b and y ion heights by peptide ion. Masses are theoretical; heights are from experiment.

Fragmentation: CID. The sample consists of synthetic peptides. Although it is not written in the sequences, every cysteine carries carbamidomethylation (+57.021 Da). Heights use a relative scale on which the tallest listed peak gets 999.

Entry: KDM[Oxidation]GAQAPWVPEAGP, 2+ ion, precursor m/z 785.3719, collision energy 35
> 244.13: 20 y3
> 373.17: 20 y4
> 470.22: 639 y5
> 519.22: 20 b5
> 550.76: 20 b10^2+
> 569.29: 80 y6
> 599.29: 30 b11^2+
> 647.28: 90 b6
> 663.81: 40 b12^2+
> 699.33: 230 b13^2+
> 718.32: 440 b7
> 727.84: 300 b14^2+
> 755.37: 100 y7
> 815.37: 10 b8
> 852.43: 330 y8
> 923.46: 90 y9
> 1001.45: 80 b9
> 1051.52: 30 y10
> 1100.52: 999 b10
> 1197.57: 10 b11
> 1326.61: 40 y13
> 1397.65: 20 b13

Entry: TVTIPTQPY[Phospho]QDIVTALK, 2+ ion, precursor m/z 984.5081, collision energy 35
> 415.26: 10 b4
> 432.28: 20 y4
> 531.35: 10 y5
> 613.36: 10 b6
> 614.30: 10 y10^2+
> 644.43: 20 y6
> 678.33: 30 y11^2+
> 728.86: 10 y12^2+
> 741.41: 20 b7
> 759.46: 10 y7
> 777.38: 999 y13^2+
> 833.93: 150 y14^2+
> 838.47: 10 b8
> 884.45: 80 y15^2+
> 933.98: 20 y16^2+
> 1209.56: 20 b10
> 1227.60: 330 y10
> 1355.66: 10 y11
> 1456.71: 20 y12
> 1536.73: 20 b13
> 1553.76: 310 y13

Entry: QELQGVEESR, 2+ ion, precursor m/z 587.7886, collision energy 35
> 258.11: 125 b2
> 262.15: 187 y2
> 371.19: 187 b3
> 391.19: 125 y3
> 402.70: 187 y7^2+
> 459.24: 125 y8^2+
> 499.25: 250 b4
> 520.24: 937 y4
> 556.27: 999 b5
> 619.30: 125 y5
> 655.34: 62 b6
> 676.33: 687 y6
> 804.38: 187 y7
> 917.47: 187 y8